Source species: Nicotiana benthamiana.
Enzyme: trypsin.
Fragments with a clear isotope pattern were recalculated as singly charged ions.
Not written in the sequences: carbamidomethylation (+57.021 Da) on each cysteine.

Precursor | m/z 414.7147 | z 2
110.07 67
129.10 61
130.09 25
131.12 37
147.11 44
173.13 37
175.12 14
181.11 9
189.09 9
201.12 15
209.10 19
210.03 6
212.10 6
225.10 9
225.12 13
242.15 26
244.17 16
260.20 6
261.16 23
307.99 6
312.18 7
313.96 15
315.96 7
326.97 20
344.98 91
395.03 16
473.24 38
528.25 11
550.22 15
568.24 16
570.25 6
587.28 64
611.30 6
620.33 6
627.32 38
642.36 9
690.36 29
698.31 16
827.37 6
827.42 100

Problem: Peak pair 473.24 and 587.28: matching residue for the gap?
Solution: They sit 114.04 apart, and that matches asparagine (N) (residue mass 114.04).

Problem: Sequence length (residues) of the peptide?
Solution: Its length is 7 residues.

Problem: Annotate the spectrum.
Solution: 147.11 is y1, 261.16 is y2, 473.24 is y4, 587.28 is y5, 242.15 is b2, 129.10 is y1-H2O, 130.09 is y1-NH3, 570.25 is y5-NH3, 698.31 is y6-NH3, 225.12 is b2-NH3

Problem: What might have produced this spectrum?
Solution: LQNPDNK [98%]

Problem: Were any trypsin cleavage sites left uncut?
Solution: Zero.